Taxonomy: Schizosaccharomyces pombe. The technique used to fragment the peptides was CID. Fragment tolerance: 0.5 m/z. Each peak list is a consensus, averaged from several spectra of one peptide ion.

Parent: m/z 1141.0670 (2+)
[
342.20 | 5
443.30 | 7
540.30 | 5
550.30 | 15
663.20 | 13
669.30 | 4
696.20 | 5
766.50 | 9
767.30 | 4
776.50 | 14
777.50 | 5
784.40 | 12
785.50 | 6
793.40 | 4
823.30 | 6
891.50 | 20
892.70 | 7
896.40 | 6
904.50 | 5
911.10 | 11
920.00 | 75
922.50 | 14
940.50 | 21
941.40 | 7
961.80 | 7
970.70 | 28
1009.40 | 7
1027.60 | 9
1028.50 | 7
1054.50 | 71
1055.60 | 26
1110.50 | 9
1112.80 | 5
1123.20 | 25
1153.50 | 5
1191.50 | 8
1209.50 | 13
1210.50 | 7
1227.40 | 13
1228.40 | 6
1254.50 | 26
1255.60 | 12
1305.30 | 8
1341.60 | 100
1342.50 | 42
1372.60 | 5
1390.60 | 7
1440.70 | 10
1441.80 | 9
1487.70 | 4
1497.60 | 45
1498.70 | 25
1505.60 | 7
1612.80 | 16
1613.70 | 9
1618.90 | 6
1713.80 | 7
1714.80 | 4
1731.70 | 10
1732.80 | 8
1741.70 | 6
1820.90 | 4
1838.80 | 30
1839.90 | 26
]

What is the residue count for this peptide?
A total of 21 residues.

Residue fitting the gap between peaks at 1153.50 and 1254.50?
The match is threonine (T): gap 101.00, residue mass 101.05.

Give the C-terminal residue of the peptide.
Lysine (K).

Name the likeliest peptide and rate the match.
LLDTPEDGVSTVYDLLC(cam)TAAK 0.99

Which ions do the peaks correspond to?
| m/z | ion |
|---|---|
| 342.20 | b3 |
| 443.30 | b4 |
| 540.30 | b5 |
| 550.30 | y5 |
| 663.20 | y6 |
| 669.30 | b6 |
| 766.50 | b7-H2O |
| 776.50 | y7 |
| 777.50 | y7 iso1 |
| 784.40 | b7 |
| 785.50 | b7 iso1 |
| 823.30 | b8-H2O |
| 891.50 | y8 |
| 911.10 | y17-H2O++ |
| 920.00 | y17++ |
| 922.50 | b9-H2O |
| 940.50 | b9 |
| 941.40 | b9 iso1 |
| 970.70 | y18++ |
| 1009.40 | b10-H2O |
| 1027.60 | b10 |
| 1054.50 | y9 |
| 1055.60 | y9 iso1 |
| 1110.50 | b11-H2O |
| 1153.50 | y10 |
| 1209.50 | b12-H2O |
| 1210.50 | b12-H2O iso1 |
| 1227.40 | b12 |
| 1228.40 | b12 iso1 |
| 1254.50 | y11 |
| 1255.60 | y11 iso1 |
| 1341.60 | y12 |
| 1342.50 | y12 iso1 |
| 1372.60 | b13-H2O |
| 1390.60 | b13 |
| 1440.70 | y13 |
| 1441.80 | y13 iso1 |
| 1487.70 | b14-H2O |
| 1497.60 | y14 |
| 1498.70 | y14 iso1 |
| 1505.60 | b14 |
| 1612.80 | y15 |
| 1613.70 | y15 iso1 |
| 1618.90 | b15 |
| 1713.80 | b16-H2O |
| 1714.80 | b16-H2O iso1 |
| 1731.70 | b16 |
| 1732.80 | b16 iso1 |
| 1741.70 | y16 |
| 1820.90 | y17-H2O |
| 1838.80 | y17 |
| 1839.90 | y17 iso1 |

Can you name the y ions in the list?
y5, y6, y7, y8, y9, y10, y11, y12, y13, y14, y15, y16, y17 and y18.

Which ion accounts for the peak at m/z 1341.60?
mz=1341.60; ion=y12; description=the last 12 residues (STVYDLLCTAAK), charge 1+